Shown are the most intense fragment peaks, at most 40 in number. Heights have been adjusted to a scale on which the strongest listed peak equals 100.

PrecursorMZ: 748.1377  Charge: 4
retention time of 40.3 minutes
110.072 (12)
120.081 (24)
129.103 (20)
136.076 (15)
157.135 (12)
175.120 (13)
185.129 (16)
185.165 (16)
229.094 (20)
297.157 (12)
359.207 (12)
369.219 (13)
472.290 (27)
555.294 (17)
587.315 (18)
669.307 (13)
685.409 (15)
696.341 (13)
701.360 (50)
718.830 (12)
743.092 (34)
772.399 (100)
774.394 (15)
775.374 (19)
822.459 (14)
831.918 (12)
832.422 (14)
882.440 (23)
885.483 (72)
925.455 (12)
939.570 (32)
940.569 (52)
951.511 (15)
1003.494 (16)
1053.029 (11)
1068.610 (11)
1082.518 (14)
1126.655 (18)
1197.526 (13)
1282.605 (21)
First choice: GNGLTLLGTPAGVGDKAPSFNVLANDLSPR and a potassium ion in place of a proton (+37.956 Da), position not fixed by the fragments
Estimated confidence: 40%
Other possibilities: anything else (prob. 60%)
Neutral mass: 2988.522 Da
What each peak is: 175.120: y1 | 359.207: y3 | 472.290: y4 | 587.315: y5 | 701.360: y6 | 772.399: y7 | 885.483: y8 | 229.094: b3 | 1003.494: b21^2 | 1053.029: b22^2 | 882.440: y16-H2O^2 | 157.135: internal LA-CO | 185.129: internal LA | 120.081: F immonium

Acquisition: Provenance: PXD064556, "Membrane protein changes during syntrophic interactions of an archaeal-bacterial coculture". The study's record names Nitratidesulfovibrio vulgaris str. Hildenborough and Methanococcus maripaludis S2. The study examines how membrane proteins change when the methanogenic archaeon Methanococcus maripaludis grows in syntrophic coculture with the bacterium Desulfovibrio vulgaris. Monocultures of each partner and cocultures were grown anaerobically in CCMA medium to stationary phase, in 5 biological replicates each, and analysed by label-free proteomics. Sample conditions: material: whole cells; medium: CCMA medium, anaerobic, 37 °C; time: stationary phase. Proteolysis: trypsin. Fragmentation: HCD; instrument: Orbitrap Exploris 480.